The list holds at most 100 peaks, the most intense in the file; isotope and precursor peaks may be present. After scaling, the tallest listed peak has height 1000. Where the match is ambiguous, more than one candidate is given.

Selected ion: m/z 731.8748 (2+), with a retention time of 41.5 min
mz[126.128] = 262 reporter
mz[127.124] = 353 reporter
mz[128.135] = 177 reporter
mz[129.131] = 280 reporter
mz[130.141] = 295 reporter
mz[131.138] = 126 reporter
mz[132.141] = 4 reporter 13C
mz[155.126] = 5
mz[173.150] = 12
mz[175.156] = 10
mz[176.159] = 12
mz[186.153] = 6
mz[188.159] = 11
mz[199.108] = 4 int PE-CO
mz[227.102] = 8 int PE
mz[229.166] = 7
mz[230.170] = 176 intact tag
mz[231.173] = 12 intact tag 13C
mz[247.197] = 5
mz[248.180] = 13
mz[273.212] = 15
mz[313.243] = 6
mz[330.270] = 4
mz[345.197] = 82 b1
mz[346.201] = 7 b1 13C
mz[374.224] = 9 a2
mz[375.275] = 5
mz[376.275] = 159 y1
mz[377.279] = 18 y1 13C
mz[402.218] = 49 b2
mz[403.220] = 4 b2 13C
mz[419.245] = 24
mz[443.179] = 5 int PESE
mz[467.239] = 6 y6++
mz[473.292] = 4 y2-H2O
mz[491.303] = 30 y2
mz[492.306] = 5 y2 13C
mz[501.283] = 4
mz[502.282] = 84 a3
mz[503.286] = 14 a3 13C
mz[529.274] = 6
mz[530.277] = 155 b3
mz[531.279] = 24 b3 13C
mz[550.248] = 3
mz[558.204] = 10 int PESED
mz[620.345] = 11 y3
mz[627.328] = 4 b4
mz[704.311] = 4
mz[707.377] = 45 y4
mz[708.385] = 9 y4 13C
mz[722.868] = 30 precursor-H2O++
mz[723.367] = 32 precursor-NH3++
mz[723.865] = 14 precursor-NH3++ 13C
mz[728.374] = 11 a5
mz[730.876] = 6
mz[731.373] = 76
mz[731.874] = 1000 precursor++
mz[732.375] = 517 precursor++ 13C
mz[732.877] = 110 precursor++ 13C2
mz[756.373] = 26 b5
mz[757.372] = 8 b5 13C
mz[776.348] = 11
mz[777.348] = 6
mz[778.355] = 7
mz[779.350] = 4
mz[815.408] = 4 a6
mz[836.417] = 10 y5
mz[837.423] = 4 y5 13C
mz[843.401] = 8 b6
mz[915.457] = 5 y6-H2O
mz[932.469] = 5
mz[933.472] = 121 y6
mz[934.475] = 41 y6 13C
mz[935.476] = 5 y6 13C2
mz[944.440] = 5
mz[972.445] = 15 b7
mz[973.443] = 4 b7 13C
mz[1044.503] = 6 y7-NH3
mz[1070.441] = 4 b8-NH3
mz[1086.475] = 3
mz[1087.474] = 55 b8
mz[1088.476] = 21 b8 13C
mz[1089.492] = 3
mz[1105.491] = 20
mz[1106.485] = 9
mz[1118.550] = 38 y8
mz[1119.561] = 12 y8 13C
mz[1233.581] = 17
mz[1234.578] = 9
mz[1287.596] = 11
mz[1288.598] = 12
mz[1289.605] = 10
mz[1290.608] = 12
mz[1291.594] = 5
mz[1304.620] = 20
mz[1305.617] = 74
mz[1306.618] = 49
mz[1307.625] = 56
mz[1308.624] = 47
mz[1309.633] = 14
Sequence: [+229.1629]-N[+0.9840]GQPESEDK[+229.1629] (confident)
Molecular formula: C55[13C]8H101N13[15N]2O24; Precursor mass error: -0.2 ppm; Cleavages seen: 8 of 8; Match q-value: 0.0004; Neutral mass: 1461.735 Da; Residues the ladder does not order: none

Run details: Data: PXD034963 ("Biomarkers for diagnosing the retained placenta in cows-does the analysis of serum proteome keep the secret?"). The sample was taken from Bos taurus. Sample details: material: serum; time: 12-24 h after calving; mixed groups: retained placenta and physiologic puerperium samples plus pooled internal standard. enzyme=trypsin. Instrument = Q Exactive.